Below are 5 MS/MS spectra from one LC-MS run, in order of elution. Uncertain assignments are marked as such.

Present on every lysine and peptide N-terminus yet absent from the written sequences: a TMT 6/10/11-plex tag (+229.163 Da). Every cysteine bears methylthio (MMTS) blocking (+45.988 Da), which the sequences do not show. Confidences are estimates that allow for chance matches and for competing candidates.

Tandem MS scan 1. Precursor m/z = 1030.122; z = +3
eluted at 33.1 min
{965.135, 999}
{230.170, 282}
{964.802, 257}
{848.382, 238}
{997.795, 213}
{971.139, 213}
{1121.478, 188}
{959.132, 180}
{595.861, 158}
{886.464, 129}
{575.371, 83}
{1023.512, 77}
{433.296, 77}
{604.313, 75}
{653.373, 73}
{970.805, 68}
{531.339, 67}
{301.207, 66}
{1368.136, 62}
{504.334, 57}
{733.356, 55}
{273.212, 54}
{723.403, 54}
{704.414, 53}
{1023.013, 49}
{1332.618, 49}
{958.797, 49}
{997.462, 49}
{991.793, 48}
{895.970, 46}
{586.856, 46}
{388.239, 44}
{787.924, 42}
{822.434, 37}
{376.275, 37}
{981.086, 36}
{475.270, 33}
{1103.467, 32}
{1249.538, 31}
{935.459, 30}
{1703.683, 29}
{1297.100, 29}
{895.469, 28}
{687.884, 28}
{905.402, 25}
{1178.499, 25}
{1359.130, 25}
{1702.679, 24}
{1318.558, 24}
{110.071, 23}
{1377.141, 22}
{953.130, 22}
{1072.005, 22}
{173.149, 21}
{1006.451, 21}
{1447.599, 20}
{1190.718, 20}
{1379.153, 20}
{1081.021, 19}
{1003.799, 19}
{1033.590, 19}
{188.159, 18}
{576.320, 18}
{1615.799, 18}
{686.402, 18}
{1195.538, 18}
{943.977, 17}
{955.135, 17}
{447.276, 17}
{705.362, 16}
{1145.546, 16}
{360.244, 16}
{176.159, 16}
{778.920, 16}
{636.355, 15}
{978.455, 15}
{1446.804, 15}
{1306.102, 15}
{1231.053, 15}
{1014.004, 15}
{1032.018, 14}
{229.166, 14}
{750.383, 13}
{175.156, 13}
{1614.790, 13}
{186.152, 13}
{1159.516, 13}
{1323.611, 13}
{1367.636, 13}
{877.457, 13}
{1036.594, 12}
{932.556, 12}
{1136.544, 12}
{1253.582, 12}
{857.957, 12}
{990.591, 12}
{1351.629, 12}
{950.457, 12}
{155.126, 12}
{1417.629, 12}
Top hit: ASSEEDGTN[Deamidated]GAS[Phospho]EAS[Phospho]DEKEAAGK [90%]
Peak identities: 230.17 [cleaved tag] | 273.21 [a1] | 301.21 [b1] | 360.24 [a2] | 376.28 [y1] | 388.24 [b2] | 433.30 [y2] | 447.28 [a3] | 475.27 [b3] | 504.33 [y3] | 531.34 [y6 2+] | 575.37 [y4] | 576.32 [a4] | 586.86 [y7-H2O 2+] | 595.86 [y7 2+] | 604.31 [b4] | 653.37 [y8 2+] | 686.40 [y5-H2O] | 687.88 [y9-H3PO4 2+] | 704.41 [y5] | 705.36 [a5] | 723.40 [y10-H3PO4 2+] | 733.36 [b5] | 787.92 [y11-H3PO4 2+] | 848.38 [b6] | 905.40 [b7] | 935.46 [y14-H3PO4 2+] | 978.46 [a8] | 997.46 [parent-H3PO4 3+] | 1006.45 [b8] | 1072.01 [y17-H3PO4 2+] | 1103.47 [b9-H2O] | 1121.48 [b9] | 1178.50 [b10] | 1190.72 [y7] | 1249.54 [b11] | 1318.56 [b12-H3PO4] | 1447.60 [b13-H3PO4]

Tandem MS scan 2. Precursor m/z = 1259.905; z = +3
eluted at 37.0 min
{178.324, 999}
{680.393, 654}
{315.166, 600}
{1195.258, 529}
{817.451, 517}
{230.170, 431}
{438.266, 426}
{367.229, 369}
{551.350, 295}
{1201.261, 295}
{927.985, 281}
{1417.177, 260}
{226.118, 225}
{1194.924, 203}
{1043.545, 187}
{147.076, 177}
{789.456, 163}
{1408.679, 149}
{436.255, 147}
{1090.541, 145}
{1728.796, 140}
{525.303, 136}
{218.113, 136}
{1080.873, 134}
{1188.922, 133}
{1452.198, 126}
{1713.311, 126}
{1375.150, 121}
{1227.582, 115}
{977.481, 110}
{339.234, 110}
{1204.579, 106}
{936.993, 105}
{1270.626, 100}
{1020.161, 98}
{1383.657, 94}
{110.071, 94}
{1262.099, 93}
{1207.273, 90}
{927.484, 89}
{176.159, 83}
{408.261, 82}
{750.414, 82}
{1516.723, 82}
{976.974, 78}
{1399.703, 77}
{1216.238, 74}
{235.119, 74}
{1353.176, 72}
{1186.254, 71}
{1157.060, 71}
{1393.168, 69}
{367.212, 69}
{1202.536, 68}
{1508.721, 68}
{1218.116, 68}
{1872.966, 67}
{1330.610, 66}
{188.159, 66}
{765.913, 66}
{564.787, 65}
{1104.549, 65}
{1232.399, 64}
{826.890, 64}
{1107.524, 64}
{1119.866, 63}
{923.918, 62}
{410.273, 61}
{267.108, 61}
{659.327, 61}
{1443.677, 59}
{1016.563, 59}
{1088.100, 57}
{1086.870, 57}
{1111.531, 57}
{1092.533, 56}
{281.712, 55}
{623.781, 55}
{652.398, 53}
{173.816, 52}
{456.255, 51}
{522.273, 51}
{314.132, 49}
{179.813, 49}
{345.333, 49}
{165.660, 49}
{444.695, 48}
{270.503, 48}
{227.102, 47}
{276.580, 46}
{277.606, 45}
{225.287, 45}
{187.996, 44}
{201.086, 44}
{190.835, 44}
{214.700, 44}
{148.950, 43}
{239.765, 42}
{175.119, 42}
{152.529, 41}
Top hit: HALEHPEPESEQNGLERPGS[Phospho]GRET[Phospho]PQPIPAQ as its M+1 isotope [40%]; else HALEHPEPES[Phospho]EQNGLERPGSGRET[Phospho]PQPIPAQ as its M+1 isotope [20%]; else HALEHPEPES[Phospho]EQN[Deamidated]GLERPGS[Phospho]GRETPQPIPAQ [20%]; else HALEHPEPES[Phospho]EQNGLERPGS[Phospho]GRETPQPIPAQ as its M+1 isotope [5%]
Peak identities (first sequence): 110.07 [immonium H] | 147.08 [y1] | 201.09 [y2-NH3] | 218.11 [y2] | 230.17 [cleaved tag] | 314.13 [internal PES] | 315.17 [y3] | 339.23 [a1] | 367.23 [b1] | 410.27 [a2] | 436.26 [internal PQPI] | 438.27 [b2] | 456.26 [internal GLER] | 522.27 [b7 2+] | 525.30 [y5] | 551.35 [b3] | 652.40 [a4] | 680.39 [b4] | 750.41 [y7] | 789.46 [a5] | 817.45 [b5] | 1043.55 [b7]

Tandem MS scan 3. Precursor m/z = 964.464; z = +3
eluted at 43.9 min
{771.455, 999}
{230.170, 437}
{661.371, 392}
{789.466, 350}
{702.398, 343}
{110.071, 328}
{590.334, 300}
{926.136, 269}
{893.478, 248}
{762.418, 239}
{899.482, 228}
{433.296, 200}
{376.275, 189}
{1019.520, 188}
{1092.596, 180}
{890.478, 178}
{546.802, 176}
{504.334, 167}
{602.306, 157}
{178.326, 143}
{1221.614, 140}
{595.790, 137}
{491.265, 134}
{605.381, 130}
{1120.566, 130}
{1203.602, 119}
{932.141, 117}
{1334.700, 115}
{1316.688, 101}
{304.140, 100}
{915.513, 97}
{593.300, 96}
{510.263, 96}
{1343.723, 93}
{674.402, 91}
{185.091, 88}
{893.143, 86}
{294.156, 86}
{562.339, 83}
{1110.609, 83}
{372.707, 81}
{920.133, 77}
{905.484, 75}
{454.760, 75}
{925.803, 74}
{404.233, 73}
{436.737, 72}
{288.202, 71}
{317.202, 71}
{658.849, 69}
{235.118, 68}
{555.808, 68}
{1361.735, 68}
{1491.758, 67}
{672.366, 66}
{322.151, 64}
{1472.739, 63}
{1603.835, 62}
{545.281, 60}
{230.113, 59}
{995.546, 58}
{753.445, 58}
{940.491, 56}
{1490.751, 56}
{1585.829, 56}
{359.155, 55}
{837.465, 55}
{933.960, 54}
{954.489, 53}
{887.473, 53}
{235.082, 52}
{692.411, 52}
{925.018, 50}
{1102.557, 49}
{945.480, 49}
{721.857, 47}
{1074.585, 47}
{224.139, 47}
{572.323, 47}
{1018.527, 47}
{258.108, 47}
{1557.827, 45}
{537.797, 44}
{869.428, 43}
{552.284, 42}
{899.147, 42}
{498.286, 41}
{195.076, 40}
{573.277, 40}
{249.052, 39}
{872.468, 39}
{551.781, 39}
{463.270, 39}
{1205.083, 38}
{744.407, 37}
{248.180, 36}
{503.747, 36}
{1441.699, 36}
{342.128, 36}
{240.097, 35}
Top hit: SSSVATQQ[Deamidated]T[Phospho]TLSSIPSHPS[Phospho]TAGK [90%]
Peak identities: 110.07 [immonium H] | 185.09 [internal PS] | 230.11 [internal TQ] | 230.17 [cleaved tag] | 235.12 [internal HP] | 258.11 [internal QQ[Deamidated]] | 304.14 [internal PSH-H2O] | 317.20 [b1] | 322.15 [internal PSH] | 359.16 [internal TQQ[Deamidated]] | 376.28 [y1] | 404.23 [b2] | 433.30 [y2] | 454.76 [y7-H3PO4 2+] | 463.27 [a3] | 491.27 [b3] | 503.75 [y7 2+] | 504.33 [y3] | 546.80 [y9-H3PO4 2+] | 562.34 [a4] | 572.32 [b4-H2O] | 590.33 [b4] | 595.79 [y9 2+] | 605.38 [y4] | 661.37 [b5] | 674.40 [y5-H3PO4] | 744.41 [b6-H2O] | 762.42 [b6] | 771.46 [y6-H3PO4] | 869.43 [y6] | 872.47 [b7-H2O] | 890.48 [b7] | 995.55 [y8-H3PO4] | 1019.52 [b8] | 1092.60 [y9-H3PO4] | 1102.56 [b9-H3PO4] | 1203.60 [b10-H3PO4] | 1316.69 [b11-H3PO4] | 1490.75 [b13-H3PO4] | 1491.76 [b13-H3PO4 iso1] | 1603.84 [b14-H3PO4]

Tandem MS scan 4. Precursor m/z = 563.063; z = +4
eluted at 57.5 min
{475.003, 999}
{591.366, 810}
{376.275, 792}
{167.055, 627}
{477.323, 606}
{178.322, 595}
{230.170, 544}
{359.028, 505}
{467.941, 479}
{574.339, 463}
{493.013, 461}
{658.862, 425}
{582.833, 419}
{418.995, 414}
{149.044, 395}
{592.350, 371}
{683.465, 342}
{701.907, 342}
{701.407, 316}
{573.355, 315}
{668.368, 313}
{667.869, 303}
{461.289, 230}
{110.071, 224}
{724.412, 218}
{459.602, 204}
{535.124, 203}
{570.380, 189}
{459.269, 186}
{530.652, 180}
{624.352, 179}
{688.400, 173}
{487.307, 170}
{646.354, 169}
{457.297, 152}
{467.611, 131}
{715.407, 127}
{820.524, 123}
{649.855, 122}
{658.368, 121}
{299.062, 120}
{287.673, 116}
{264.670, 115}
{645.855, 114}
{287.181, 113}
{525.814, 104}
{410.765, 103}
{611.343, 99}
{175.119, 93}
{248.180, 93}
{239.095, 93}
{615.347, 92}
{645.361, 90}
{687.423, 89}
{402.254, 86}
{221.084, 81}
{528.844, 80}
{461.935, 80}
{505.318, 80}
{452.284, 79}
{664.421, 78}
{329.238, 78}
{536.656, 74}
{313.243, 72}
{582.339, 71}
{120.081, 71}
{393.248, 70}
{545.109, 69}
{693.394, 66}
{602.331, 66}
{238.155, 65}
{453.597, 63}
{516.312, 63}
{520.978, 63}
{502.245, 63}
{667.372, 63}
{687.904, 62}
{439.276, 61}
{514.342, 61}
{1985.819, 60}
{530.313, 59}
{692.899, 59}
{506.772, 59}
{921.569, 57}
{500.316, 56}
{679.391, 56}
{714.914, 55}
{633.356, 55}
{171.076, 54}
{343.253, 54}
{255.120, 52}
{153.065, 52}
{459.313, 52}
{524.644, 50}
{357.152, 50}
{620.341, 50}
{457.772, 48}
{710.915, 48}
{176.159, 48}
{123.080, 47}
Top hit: VQLLHTQN[Deamidated]T[Phospho]SLINTK [55%]; else VQLLHTQ[Deamidated]NT[Phospho]SLINTK [30%]
Peak identities (first sequence): 110.07 [immonium H] | 230.17 [cleaved tag] | 287.18 [y3-H2O 2+] | 287.67 [y3-NH3 2+] | 329.24 [b1] | 376.28 [y1] | 402.25 [b5-NH3 2+] | 410.77 [b5 2+] | 452.28 [b6-H2O 2+] | 457.30 [b2] | 459.31 [y2-H2O] | 461.29 [b6 2+] | 477.32 [y2] | 516.31 [b7-H2O 2+] | 570.38 [b3] | 573.36 [y3-H2O] | 574.34 [y3-NH3] | 582.83 [b8 2+] | 591.37 [y3] | 624.35 [b9-H3PO4 2+] | 667.87 [b10-H3PO4 2+] | 668.37 [b10-H3PO4 2+ iso1] | 683.47 [b4] | 687.42 [y4-NH3] | 724.41 [b11-H3PO4 2+] | 820.52 [b5] | 921.57 [b6]

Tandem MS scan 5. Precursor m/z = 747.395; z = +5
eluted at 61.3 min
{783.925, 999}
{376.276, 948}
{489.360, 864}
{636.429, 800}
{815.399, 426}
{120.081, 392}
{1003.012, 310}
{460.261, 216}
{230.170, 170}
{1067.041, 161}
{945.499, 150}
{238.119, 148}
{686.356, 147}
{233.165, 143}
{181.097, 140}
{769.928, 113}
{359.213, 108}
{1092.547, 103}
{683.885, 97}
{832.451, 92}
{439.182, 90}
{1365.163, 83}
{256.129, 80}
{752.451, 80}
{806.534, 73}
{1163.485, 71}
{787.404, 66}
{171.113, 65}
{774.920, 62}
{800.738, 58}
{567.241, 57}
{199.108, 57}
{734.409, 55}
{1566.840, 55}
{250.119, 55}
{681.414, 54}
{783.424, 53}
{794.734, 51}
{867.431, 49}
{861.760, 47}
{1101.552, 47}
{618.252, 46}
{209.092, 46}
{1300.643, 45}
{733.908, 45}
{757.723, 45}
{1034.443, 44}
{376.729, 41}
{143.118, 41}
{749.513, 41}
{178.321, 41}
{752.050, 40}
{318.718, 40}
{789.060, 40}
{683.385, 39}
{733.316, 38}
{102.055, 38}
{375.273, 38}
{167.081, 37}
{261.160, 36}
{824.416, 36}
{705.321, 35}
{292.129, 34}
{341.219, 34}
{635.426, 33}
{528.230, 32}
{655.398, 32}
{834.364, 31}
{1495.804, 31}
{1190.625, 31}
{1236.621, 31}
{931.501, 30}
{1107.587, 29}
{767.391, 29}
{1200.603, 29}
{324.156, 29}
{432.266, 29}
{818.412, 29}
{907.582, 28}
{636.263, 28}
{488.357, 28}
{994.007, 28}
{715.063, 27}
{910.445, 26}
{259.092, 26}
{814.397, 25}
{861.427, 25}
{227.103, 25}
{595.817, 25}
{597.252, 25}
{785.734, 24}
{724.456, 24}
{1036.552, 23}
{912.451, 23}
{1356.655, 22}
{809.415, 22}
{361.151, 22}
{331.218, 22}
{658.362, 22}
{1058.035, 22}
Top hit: unassigned

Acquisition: The sample derives from Mus musculus. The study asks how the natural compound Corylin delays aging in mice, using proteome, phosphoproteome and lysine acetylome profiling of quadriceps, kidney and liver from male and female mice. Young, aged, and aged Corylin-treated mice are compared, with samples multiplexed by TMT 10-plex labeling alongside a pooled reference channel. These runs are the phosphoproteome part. Sample conditions: strain: C57BL/6J; material: quadriceps muscle; extract: TiO2 phosphopeptide enrichment (acetyl-lysine flow-through); sex: female; mixed groups: young, aged, aged + Corylin, pooled reference. Peptides were generated by digestion with trypsin. Instrument = Orbitrap Fusion Lumos.